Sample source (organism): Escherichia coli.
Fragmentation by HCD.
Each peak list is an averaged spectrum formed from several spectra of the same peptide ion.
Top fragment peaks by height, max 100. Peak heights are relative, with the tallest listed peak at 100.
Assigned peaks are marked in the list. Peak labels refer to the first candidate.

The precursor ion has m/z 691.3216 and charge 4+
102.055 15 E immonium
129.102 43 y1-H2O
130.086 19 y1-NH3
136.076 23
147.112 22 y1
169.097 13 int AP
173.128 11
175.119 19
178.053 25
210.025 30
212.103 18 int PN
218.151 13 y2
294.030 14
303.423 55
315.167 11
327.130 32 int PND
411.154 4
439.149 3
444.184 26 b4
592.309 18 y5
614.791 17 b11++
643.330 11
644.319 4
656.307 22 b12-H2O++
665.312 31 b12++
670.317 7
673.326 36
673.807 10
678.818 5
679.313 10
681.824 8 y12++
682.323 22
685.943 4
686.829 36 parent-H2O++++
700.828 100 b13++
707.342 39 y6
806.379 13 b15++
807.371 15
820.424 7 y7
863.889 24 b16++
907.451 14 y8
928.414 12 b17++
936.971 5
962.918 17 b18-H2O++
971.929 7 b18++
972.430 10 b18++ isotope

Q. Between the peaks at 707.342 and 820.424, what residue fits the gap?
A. The interval measures 113.082 and matches leucine or isoleucine (L/I), residue mass 113.084.

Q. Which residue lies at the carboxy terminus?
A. That is lysine (K).

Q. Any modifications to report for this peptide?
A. Yes - deamidation on N20 and oxidation on M22.

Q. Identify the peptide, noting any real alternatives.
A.
* DRGDLRQSNGETAPNDESIN[+0.9840]NM[+15.9949]LAK - 85%
* DRGDLRQSNGETAPNDESINN[+0.9840]M[+15.9949]LAK - 15%

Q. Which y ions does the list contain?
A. y1, y2, y5, y6, y7, y8 and y12.

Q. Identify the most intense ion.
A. The peak at m/z 700.828 comes from b13++, that is, the first 13 residues (DRGDLRQSNGETA), charge 2+.